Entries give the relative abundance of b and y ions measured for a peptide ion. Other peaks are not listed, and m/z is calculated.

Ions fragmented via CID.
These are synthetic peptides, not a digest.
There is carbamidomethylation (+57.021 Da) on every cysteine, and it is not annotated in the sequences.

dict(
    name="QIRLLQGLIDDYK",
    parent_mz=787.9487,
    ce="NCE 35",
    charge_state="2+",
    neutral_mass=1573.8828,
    msms={242.1499: (2, "b2"), 310.1761: (58, "y2"), 398.2510: (6, "b3"), 405.2532: (4, "b7++"), 412.2134: (2, "y7++"), 425.2031: (38, "y3"), 476.2427: (7, "y8++"), 511.3351: (7, "b4"), 518.3373: (6, "b9++"), 540.2300: (22, "y4"), 589.3268: (3, "y10++"), 624.4191: (35, "b5"), 633.3643: (8, "b11++"), 653.3141: (27, "y5"), 667.3774: (33, "y11++"), 714.8959: (19, "b12++"), 752.4777: (43, "b6"), 766.3981: (48, "y6"), 809.4992: (5, "b7"), 823.4196: (19, "y7"), 922.5833: (19, "b8"), 951.4782: (6, "y8"), 1035.6674: (24, "b9"), 1064.5623: (7, "y9"), 1150.6942: (51, "b10"), 1177.6464: (5, "y10"), 1265.7212: (100, "b11"), 1333.7474: (14, "y11"), 1428.7845: (17, "b12"), 1446.8315: (5, "y12")}
)

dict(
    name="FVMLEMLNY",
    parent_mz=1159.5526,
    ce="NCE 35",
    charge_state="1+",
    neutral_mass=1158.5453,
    msms={378.1846: (2, "b3"), 491.2686: (4, "b4"), 540.2487: (3, "y4"), 620.3112: (25, "b5"), 669.2913: (6, "y5"), 751.3517: (45, "b6"), 782.3753: (10, "y6"), 864.4358: (100, "b7"), 913.4158: (10, "y7"), 978.4787: (78, "b8"), 1012.4842: (2, "y8")}
)

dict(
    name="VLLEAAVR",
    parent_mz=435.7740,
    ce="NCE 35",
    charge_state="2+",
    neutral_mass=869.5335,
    msms={175.1190: (2, "y1"), 213.1598: (37, "b2"), 273.1557: (1, "y5++"), 274.1874: (3, "y2"), 326.2438: (11, "b3"), 329.6978: (15, "y6++"), 345.2245: (7, "y3"), 386.2398: (2, "y7++"), 416.2616: (15, "y4"), 455.2864: (6, "b4"), 526.3235: (4, "b5"), 545.3042: (28, "y5"), 597.3607: (3, "b6"), 658.3882: (100, "y6"), 696.4291: (3, "b7"), 771.4723: (3, "y7")}
)

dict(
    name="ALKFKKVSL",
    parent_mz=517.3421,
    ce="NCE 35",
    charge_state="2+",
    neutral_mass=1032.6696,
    msms={185.1284: (3, "b2"), 219.1339: (15, "y2"), 313.2234: (6, "b3"), 318.2024: (2, "y3"), 358.7445: (3, "b6++"), 361.2340: (1, "y6++"), 408.2787: (21, "b7++"), 425.2815: (100, "y7++"), 446.2973: (17, "y4"), 451.7947: (49, "b8++"), 460.2918: (62, "b4"), 481.8235: (21, "y8++"), 574.3923: (25, "y5"), 588.3868: (6, "b5"), 716.4818: (8, "b6"), 721.4607: (62, "y6"), 815.5502: (23, "b7"), 849.5557: (21, "y7"), 902.5822: (6, "b8"), 962.6397: (1, "y8")}
)

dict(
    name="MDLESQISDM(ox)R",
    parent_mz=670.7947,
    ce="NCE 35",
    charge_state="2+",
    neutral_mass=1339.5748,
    msms={247.0747: (7, "b2"), 319.1523: (1, "y5++"), 322.1544: (20, "y2"), 360.1588: (15, "b3"), 383.1816: (2, "y6++"), 426.6976: (1, "y7++"), 437.1813: (21, "y3"), 489.2014: (26, "b4"), 491.2189: (1, "y8++"), 524.2133: (100, "y4"), 547.7610: (33, "y9++"), 576.2334: (9, "b5"), 605.2744: (5, "y10++"), 637.2974: (51, "y5"), 704.2920: (19, "b6"), 765.3560: (24, "y6"), 817.3760: (55, "b7"), 852.3880: (86, "y7"), 904.4081: (13, "b8"), 981.4306: (30, "y8"), 1019.4350: (12, "b9"), 1094.5146: (8, "y9"), 1166.4705: (4, "b10"), 1209.5416: (3, "y10")}
)

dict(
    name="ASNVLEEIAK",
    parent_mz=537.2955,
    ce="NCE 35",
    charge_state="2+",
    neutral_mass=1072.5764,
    msms={159.0764: (1, "b2"), 218.1499: (4, "y2"), 273.1194: (9, "b3"), 295.1632: (1, "y5++"), 331.2340: (3, "y3"), 372.1878: (30, "b4"), 401.2395: (1, "y7++"), 458.2609: (14, "y8++"), 460.2766: (9, "y4"), 485.2718: (14, "b5"), 501.7769: (4, "y9++"), 589.3192: (30, "y5"), 614.3144: (5, "b6"), 702.4033: (100, "y6"), 743.3570: (2, "b7"), 801.4716: (13, "y7"), 856.4411: (5, "b8"), 915.5146: (12, "y8"), 927.4782: (7, "b9"), 1002.5466: (1, "y9")}
)

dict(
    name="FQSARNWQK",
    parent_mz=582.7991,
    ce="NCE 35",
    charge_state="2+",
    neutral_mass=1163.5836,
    msms={275.1714: (5, "y2"), 276.1343: (34, "b2"), 288.1505: (1, "y4++"), 295.6559: (1, "b5++"), 352.6774: (1, "b6++"), 363.1663: (6, "b3"), 366.2010: (1, "y5++"), 401.7196: (1, "y6++"), 434.2034: (1, "b4"), 445.2356: (19, "y7++"), 445.7170: (16, "b7++"), 461.2507: (7, "y3"), 509.2649: (28, "y8++"), 509.7463: (28, "b8++"), 575.2936: (34, "y4"), 590.3045: (8, "b5"), 704.3475: (14, "b6"), 731.3947: (8, "y5"), 802.4318: (15, "y6"), 889.4639: (100, "y7"), 890.4268: (78, "b7"), 1018.4854: (74, "b8")}
)

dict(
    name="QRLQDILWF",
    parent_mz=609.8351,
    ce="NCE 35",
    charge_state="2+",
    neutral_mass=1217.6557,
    msms={263.6584: (1, "b4++"), 285.1670: (1, "b2"), 321.1719: (1, "b5++"), 352.1656: (37, "y2"), 398.2510: (1, "b3"), 434.2560: (3, "b7++"), 465.2496: (15, "y3"), 526.3096: (6, "b4"), 527.2957: (100, "b8++"), 578.3337: (10, "y4"), 641.3365: (4, "b5"), 693.3607: (1, "y5"), 754.4206: (23, "b6"), 821.4192: (1, "y6"), 867.5047: (65, "b7"), 934.5033: (5, "y7"), 1053.5840: (19, "b8"), 1090.6044: (1, "y8")}
)

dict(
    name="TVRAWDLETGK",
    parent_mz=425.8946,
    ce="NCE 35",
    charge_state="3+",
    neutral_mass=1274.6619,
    msms={147.1128: (2, "y1"), 153.0946: (1, "y3++"), 179.1159: (1, "b3++"), 201.1234: (23, "b2"), 204.1343: (4, "y2"), 214.6344: (1, "b4++"), 217.6159: (1, "y4++"), 274.1579: (19, "y5++"), 305.1819: (35, "y3"), 307.6741: (27, "b5++"), 331.6714: (7, "y6++"), 357.2245: (7, "b3"), 365.1876: (43, "b6++"), 421.7296: (1, "b7++"), 424.7111: (1, "y7++"), 428.2616: (1, "b4"), 434.2245: (47, "y4"), 486.2509: (13, "b8++"), 538.2802: (100, "y9++"), 547.3086: (48, "y5"), 565.2855: (2, "b10++"), 587.8144: (25, "y10++"), 614.3409: (13, "b5"), 662.3356: (32, "y6"), 729.3679: (29, "b6"), 842.4519: (5, "b7"), 848.4149: (1, "y7"), 919.4520: (1, "y8"), 971.4945: (1, "b8")}
)

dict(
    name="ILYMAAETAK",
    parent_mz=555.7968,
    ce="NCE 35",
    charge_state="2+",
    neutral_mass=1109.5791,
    msms={218.1499: (1, "y2"), 227.1754: (23, "b2"), 260.1423: (1, "y5++"), 319.1976: (3, "y3"), 361.1811: (1, "y7++"), 390.2387: (10, "b3"), 442.7128: (14, "y8++"), 448.2402: (6, "y4"), 499.2548: (2, "y9++"), 519.2773: (14, "y5"), 521.2792: (5, "b4"), 590.3144: (22, "y6"), 592.3163: (7, "b5"), 663.3535: (4, "b6"), 721.3549: (22, "y7"), 792.3961: (3, "b7"), 884.4182: (100, "y8"), 893.4437: (1, "b8"), 964.4808: (3, "b9"), 997.5023: (4, "y9")}
)

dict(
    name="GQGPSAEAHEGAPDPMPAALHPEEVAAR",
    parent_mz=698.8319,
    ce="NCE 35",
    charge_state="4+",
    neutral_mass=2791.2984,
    msms={243.1088: (1, "b3"), 246.1561: (1, "y2"), 273.1557: (1, "y5++"), 317.1932: (1, "y3"), 337.6770: (1, "y6++"), 340.1616: (1, "b4"), 341.1857: (1, "y9+++"), 386.2034: (1, "y7++"), 388.5438: (1, "y11+++"), 416.2616: (1, "y4"), 418.1883: (1, "b9++"), 420.8947: (3, "y12+++"), 427.1936: (1, "b5"), 454.7329: (1, "y8++"), 464.5749: (1, "y13+++"), 482.7096: (1, "b10++"), 496.9258: (18, "y14+++"), 498.2307: (1, "b6"), 511.2203: (1, "b11++"), 511.2749: (1, "y9++"), 535.2681: (1, "y15+++"), 545.3042: (1, "y5"), 546.7389: (9, "b12++"), 546.7935: (9, "y10++"), 567.6190: (100, "y16+++"), 582.3120: (2, "y11++"), 591.2980: (2, "y17+++"), 595.2653: (2, "b13++"), 610.3052: (2, "y18+++"), 627.2733: (1, "b7"), 630.8384: (29, "y12++"), 652.7787: (26, "b14++"), 653.3194: (26, "y19+++"), 674.3468: (3, "y6"), 674.6426: (3, "b21+++"), 722.6848: (11, "y21+++"), 744.8850: (54, "y14++"), 750.0078: (2, "b23+++"), 765.6989: (13, "y22+++"), 766.8254: (6, "b16++"), 771.3995: (5, "y7"), 802.3985: (4, "y15++"), 826.0448: (1, "b25+++"), 835.3693: (1, "b9"), 849.7238: (1, "b26+++"), 850.8703: (90, "b18++"), 850.9249: (90, "y16++"), 873.4028: (1, "b27+++"), 886.3889: (2, "b19++"), 886.4434: (2, "y17++"), 908.4584: (3, "y8"), 912.4329: (1, "y27+++"), 914.9542: (6, "y18++"), 942.9309: (1, "b20++"), 964.4119: (1, "b10"), 1021.4333: (1, "b11"), 1021.5425: (1, "y9"), 1048.0049: (1, "y20++"), 1083.5234: (1, "y21++"), 1092.4705: (15, "b12"), 1092.5796: (15, "y10"), 1124.5081: (1, "b23++"), 1148.0448: (1, "y22++"), 1163.6167: (1, "y11"), 1189.5232: (1, "b13"), 1238.5635: (1, "b25++"), 1260.6696: (1, "y12"), 1274.0820: (1, "b26++"), 1275.6057: (1, "y25++"), 1304.5502: (1, "b14"), 1532.6434: (1, "b16"), 1700.7333: (1, "b18"), 1700.8424: (1, "y16")}
)

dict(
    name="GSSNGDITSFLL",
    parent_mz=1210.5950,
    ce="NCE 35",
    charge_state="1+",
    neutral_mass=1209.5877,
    msms={346.1357: (1, "b4"), 392.2544: (1, "y3"), 403.1572: (2, "b5"), 479.2864: (1, "y4"), 518.1841: (6, "b6"), 580.3341: (6, "y5"), 631.2682: (23, "b7"), 693.4182: (7, "y6"), 732.3159: (17, "b8"), 808.4451: (1, "y7"), 819.3479: (15, "b9"), 865.4666: (6, "y8"), 966.4163: (68, "b10"), 979.5095: (6, "y9"), 1066.5415: (9, "y10"), 1079.5004: (100, "b11"), 1153.5735: (1, "y11")}
)